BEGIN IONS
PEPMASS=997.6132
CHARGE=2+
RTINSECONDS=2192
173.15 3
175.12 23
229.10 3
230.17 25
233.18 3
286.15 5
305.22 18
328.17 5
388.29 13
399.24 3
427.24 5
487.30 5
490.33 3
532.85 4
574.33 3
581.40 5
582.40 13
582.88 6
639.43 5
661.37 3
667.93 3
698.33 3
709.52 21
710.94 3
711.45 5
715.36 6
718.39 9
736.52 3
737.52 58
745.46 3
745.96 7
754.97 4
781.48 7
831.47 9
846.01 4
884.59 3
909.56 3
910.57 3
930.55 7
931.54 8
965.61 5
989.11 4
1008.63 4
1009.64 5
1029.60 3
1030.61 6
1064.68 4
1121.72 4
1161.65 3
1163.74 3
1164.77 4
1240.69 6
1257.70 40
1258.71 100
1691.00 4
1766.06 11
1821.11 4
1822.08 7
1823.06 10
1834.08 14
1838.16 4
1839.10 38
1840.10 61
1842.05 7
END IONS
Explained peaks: 175.12: y1; 487.30: y4; 574.33: y5; 661.37: y6; 718.39: y7; 831.47: y8; 930.55: y9; 1029.60: y10; 1257.70: y12; 737.52: b1; 965.61: b3; 1064.68: b4; 1163.74: b5; 710.94: b8++; 286.15: y2-NH3; 745.46: b9-H2O++; 709.52: a1; 328.17: PMV internal; 427.24: PMVV internal; 305.22: tag ion; 711.45: b8++ 13C
Proposed sequence: [+304.2071]-K[+304.2071]PMVVLGSSALQR, firm, 99%
PTMs: a TMTpro tag on the N-terminus and a TMTpro tag on K1; Calculated monoisotopic mass: 1993.2003 Da; Share of listed intensity explained: 35%; Backbone bonds with an ion: 9 of 12; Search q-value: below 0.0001; Source protein: NADH-ubiquinone oxidoreductase 75 kDa subunit, mitochondrial (Ndufs1, Q91VD9); Observed mass: 1993.212 Da; Order not fixed by the main ion series: P2-M3, A10-Q12

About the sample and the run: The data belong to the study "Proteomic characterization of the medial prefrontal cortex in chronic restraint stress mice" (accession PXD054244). Species sampled: Mus musculus. Experimental condition: material: medial prefrontal cortex. The peptides come from proteins digested with trypsin. Spectra from Orbitrap Fusion Lumos.